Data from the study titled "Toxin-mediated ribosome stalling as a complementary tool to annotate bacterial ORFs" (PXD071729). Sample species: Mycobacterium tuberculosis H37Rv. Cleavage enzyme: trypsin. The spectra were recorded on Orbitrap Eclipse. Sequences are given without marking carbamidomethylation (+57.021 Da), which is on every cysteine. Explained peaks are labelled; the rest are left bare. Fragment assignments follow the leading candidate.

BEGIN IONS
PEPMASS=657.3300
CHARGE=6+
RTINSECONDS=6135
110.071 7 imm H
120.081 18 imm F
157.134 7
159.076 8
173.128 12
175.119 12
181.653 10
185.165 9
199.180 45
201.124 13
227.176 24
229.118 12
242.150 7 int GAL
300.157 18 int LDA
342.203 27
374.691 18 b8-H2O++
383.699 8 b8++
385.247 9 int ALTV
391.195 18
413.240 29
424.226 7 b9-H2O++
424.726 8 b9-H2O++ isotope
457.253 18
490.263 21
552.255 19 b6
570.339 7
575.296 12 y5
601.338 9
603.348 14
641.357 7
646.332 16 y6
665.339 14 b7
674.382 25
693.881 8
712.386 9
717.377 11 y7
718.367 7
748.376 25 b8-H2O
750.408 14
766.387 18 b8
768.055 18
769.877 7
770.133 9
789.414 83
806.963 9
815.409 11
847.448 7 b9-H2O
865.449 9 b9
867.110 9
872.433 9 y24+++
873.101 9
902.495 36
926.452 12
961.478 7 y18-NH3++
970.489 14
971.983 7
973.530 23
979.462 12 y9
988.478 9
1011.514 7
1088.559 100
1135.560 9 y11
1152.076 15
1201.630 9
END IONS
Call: AHQSGALTVLDACQSVPHQPVDLHELGVDFAAFSGHK - 90%
Elemental formula: C173H264N50O54S
Calculated monoisotopic mass: 3937.9170 Da
Error: +4.9 ppm
Cleavages seen: 10 of 36
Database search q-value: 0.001
Source protein: Probable cysteine desulfurase (csd, P9WQ69)
Precursor neutral mass: 3937.936 Da
Residues the ladder does not order: A1-A6, L10-C13, Q14-L26, G27-V28, D29-F30, F33-K37
Apparently also in the isolation window: LLDALDALVSER [z=2] - y1 175.119, b2 227.176, b3 342.203, y3 391.195, b4 413.240, y4 490.263, y5 603.348, b6 641.357, y6 674.382, b7 712.386, y7 789.414, y8 902.495, y9 973.530, y10 1088.559